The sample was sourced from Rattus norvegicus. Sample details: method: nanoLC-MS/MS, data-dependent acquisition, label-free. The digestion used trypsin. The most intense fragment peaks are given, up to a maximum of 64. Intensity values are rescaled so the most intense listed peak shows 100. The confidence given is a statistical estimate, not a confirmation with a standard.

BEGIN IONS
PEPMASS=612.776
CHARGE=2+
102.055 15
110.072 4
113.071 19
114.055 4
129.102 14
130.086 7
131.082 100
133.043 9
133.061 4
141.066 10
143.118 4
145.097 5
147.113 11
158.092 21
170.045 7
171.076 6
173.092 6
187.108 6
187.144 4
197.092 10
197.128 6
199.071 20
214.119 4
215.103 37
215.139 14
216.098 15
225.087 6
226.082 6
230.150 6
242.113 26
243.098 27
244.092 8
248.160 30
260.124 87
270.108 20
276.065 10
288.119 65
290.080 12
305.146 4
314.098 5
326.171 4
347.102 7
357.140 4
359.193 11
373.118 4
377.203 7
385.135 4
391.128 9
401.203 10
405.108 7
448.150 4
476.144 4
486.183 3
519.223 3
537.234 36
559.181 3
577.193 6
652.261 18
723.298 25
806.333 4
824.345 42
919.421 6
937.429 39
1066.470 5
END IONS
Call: (cam)-TELTADC(cam)ETK
ID confidence: likely, 80%
Precursor neutral mass: 1223.537 Da
Identified fragments: imm. E at 102.055, y1-H2O at 129.102, y1-NH3 at 130.086, a1 at 131.082, imm. C(cam) at 133.043, int TA-CO at 145.097, y1 at 147.113, int TA at 173.092, int LT-CO at 187.144, int LT-H2O at 197.128, int LT at 215.139, y2-H2O at 230.150, y2 at 248.160, a2 at 260.124, b2-H2O at 270.108, int DC(cam) at 276.065, b2 at 288.119, int C(cam)E at 290.080, int ADC(cam) at 347.102, y3-H2O at 359.193, int C(cam)ET-H2O at 373.118, y3 at 377.203, int C(cam)ET at 391.128, b3 at 401.203, int DC(cam)E at 405.108, int TADC(cam) at 448.150, int ADC(cam)E at 476.144, y4-H2O at 519.223, y4 at 537.234, y5 at 652.261, y6 at 723.298, y7-H2O at 806.333, y7 at 824.345, y8-H2O at 919.421, y8 at 937.429, y9 at 1066.470